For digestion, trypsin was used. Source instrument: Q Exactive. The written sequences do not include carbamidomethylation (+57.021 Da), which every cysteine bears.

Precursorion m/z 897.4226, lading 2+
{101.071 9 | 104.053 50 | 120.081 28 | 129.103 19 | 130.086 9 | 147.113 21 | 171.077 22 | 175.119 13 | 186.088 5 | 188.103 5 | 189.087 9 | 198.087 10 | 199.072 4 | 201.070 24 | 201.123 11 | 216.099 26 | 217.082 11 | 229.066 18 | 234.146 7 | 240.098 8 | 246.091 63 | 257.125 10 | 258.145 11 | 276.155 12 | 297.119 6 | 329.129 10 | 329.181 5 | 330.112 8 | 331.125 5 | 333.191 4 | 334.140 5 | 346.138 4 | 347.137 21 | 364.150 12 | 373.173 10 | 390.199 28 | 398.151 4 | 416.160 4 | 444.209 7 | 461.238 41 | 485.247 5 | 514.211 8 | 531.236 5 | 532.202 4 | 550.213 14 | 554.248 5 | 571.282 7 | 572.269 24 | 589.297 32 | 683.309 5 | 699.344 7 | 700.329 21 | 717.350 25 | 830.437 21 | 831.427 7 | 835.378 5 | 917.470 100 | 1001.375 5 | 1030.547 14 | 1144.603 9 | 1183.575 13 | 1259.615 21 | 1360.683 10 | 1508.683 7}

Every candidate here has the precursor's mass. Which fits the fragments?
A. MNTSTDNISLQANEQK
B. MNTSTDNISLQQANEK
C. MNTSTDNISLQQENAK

The answer is MNTSTDNISLQQANEK, option B. b and y ions matched: 11 for A, 14 for B and 12 for C.

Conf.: 99%
Fragment ions: 101.071 [immonium Q]; 104.053 [immonium M]; 129.103 [y1-18]; 130.086 [y1-17]; 147.113 [y1]; 171.077 [internal TS-18]; 186.088 [internal AN]; 188.103 [internal NT-28]; 189.087 [internal TS]; 198.087 [internal NT-18]; 199.072 [internal TD-18]; 201.123 [internal IS]; 216.099 [internal NT]; 217.082 [internal TD]; 229.066 [b2-17]; 246.091 [b2]; 257.125 [internal QQ]; 258.145 [y2-18]; 276.155 [y2]; 329.129 [b3-18]; 329.181 [internal SLQ]; 330.112 [b3-17]; 331.125 [internal TDN]; 347.137 [b3]; 373.173 [y3-17]; 390.199 [y3]; 416.160 [b4-18]; 444.209 [y4-17]; 461.238 [y4]; 571.282 [y5-18]; 572.269 [y5-17]; 589.297 [y5]; 699.344 [y6-18]; 700.329 [y6-17]; 717.350 [y6]; 830.437 [y7]; 917.470 [y8]; 1030.547 [y9]; 1144.603 [y10]; 1259.615 [y11]; 1360.683 [y12]